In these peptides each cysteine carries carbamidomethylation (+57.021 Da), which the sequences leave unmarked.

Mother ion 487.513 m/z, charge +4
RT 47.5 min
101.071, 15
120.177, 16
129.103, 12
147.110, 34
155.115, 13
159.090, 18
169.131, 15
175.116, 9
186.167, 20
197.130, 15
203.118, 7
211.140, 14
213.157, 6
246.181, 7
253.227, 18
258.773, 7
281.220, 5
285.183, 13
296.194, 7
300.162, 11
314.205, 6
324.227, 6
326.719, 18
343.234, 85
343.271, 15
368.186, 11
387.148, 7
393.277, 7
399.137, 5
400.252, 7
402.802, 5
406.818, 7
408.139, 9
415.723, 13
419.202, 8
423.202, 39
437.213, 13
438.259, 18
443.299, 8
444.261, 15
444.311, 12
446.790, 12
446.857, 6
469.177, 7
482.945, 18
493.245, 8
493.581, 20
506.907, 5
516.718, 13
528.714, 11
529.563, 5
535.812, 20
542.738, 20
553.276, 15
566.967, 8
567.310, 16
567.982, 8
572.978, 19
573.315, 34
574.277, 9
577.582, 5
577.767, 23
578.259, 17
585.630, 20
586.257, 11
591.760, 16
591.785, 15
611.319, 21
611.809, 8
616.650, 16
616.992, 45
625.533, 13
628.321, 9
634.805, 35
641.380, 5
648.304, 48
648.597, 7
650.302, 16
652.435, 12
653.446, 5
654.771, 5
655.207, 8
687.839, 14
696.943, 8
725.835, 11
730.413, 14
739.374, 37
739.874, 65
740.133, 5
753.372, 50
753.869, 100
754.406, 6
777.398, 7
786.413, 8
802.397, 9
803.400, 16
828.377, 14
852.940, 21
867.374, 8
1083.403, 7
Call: none found
Precursor neutral mass: 1946.023 Da

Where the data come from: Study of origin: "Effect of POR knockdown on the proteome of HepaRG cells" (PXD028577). Sample source (organism): Homo sapiens. Sample conditions: strain: HepaRG; material: differentiated HepaRG cells. Proteolysis: trypsin. Instrument = 6550 iFunnel Q-TOF LC/MS.